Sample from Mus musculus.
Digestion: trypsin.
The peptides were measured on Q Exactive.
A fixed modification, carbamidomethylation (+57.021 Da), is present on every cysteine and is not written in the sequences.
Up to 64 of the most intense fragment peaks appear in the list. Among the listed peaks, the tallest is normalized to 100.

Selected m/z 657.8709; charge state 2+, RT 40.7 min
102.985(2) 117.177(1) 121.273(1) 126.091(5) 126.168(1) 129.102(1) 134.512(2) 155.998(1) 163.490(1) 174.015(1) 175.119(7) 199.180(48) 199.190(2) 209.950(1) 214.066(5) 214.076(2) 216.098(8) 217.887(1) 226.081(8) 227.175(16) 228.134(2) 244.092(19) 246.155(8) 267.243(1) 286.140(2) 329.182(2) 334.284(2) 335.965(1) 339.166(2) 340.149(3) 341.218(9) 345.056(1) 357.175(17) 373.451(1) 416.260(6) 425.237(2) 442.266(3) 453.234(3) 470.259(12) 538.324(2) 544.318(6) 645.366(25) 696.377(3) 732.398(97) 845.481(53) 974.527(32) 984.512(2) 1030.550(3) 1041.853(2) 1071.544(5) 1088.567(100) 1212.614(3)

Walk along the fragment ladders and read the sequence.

A precursor at m/z 657.8709 with charge 2+ means a neutral mass of 1313.727 Da.

y ions: C-terminus first, starting mass water plus a proton (19.018):
y1 175.119: +156.101 = R
y2 246.155: +71.036 = A
y? 416.260: +170.105 = a mass that would fit A + V, or G + L/I
y? 544.318: +128.058 = Q
y? 645.366: +101.048 = T
y? 732.398: +87.032 = S
y? 845.481: +113.083 = L/I
y? 974.527: +129.046 = E
y? 1088.567: +114.040 = N
Last y -> MH+ (whole peptide): 226.17 = possibly L/I + L/I

Stepping through the b ions from the N-terminus, beginning from a proton (1.007):
b2 227.175: +226.168 = possibly L/I + L/I
b3 341.218: +114.043 = N
b4 470.259: +129.041 = E

These steps get as far as (226.168 Da)NELSTQ(170.105 Da)AR, leaving the gaps open. L is written for L/I.

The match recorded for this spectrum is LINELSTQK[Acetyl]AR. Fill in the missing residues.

LI weighs 226.168, for the gap of 226.168.
K[Acetyl] weighs 170.106, for the gap of 170.105.
Total: 1313.730 Da calculated, 1313.727 Da from the precursor.

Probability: 99%
Interpreted peaks: 126.091 imm. K(ac)-NH3 | 175.119 y1 | 199.180 a2 | 216.098 NE-CO internal | 226.081 NE-H2O internal | 227.175 b2 | 228.134 IN internal | 244.092 NE internal | 246.155 y2 | 339.166 INE-H2O internal | 341.218 b3 | 357.175 INE internal | 416.260 y3 | 442.266 a4 | 453.234 b4-NH3 | 470.259 b4 | 544.318 y4 | 645.366 y5 | 732.398 y6 | 845.481 y7 | 974.527 y8 | 1071.544 y9-NH3 | 1088.567 y9